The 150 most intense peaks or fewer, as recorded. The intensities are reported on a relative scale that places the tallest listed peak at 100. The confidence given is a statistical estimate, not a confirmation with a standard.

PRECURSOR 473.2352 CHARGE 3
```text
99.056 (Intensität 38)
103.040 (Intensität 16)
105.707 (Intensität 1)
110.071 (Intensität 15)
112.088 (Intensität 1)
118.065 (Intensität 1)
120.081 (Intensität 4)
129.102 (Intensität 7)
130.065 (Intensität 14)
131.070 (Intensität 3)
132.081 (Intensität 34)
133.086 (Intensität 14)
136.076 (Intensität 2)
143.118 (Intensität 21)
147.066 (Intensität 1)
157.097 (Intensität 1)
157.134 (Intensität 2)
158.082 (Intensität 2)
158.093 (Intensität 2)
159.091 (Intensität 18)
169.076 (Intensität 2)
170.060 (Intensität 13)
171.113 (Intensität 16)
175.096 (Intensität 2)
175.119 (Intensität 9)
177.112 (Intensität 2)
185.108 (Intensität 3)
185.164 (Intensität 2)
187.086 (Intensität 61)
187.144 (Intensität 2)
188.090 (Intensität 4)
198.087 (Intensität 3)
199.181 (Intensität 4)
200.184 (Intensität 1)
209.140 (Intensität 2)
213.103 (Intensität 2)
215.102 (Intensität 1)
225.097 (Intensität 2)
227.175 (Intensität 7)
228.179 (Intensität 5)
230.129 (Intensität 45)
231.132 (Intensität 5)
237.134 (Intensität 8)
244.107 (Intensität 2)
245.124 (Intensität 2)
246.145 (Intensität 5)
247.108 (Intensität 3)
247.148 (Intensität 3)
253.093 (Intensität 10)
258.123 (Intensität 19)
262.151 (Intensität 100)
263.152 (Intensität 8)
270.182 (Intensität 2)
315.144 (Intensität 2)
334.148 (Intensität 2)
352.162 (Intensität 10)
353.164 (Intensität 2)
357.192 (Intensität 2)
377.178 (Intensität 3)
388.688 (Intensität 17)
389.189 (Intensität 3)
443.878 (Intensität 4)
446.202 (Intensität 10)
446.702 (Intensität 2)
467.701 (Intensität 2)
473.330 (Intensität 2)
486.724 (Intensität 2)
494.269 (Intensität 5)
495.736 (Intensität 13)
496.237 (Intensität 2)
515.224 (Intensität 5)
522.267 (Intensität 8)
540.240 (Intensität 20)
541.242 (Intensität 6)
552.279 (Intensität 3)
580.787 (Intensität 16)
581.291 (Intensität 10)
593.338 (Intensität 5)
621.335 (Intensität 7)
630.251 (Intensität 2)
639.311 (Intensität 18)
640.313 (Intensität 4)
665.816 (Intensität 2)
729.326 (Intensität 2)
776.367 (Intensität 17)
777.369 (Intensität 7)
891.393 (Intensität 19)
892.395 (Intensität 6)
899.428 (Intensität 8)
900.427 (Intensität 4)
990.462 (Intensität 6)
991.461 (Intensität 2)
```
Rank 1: AWGLVDHVYDSR
Reliability: 0.99
Formula: C64H92N18O19
Calculated mass: 1416.6786 Da
Precursor error: +3.6 ppm
Bonds covered: 10 of 11
Protein's organism: Caulobacter vibrioides
Observed mass: 1416.684 Da
Fragment annotation: 175.119 = y1, 262.151 = y2, 377.178 = y3, 540.240 = y4, 639.311 = y5, 776.367 = y6, 388.688 = y6++, 891.393 = y7, 446.202 = y7++, 990.462 = y8, 495.736 = y8++, 552.279 = y9++, 580.787 = y10++, 258.123 = b2, 315.144 = b3, 158.093 = y1-NH3, 245.124 = y2-NH3, 230.129 = a2, 143.118 = int. GL-CO, 171.113 = int. GL, 209.140 = int. HV-CO, 215.102 = int. VD, 225.097 = int. DH-CO, 237.134 = int. HV, 244.107 = int. WG, 253.093 = int. DH, 270.182 = int. GLV, 352.162 = int. VDH, 357.192 = int. WGL, 515.224 = int. DHVY, 110.071 = immonium H, 112.088 = immonium R-NH3, 136.076 = immonium Y, 159.091 = immonium W, 231.132 = a2 isotope, 263.152 = y2 isotope, 353.164 = int. VDH isotope, 389.189 = y6++ isotope, 446.702 = y7++ isotope, 496.237 = y8++ isotope, 541.242 = y4 isotope, 581.291 = y10++ isotope, 640.313 = y5 isotope, 777.369 = y6 isotope, 892.395 = y7 isotope, 991.461 = y8 isotope

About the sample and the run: The sample originates from Caulobacter vibrioides. Recorded for this sample: strain: NA1000 derivative; material: cells; extract: anti-FLAG co-immunoprecipitation after formaldehyde crosslinking. The digesting enzyme was trypsin. How were the spectra acquired? On Q Exactive Plus, using HCD.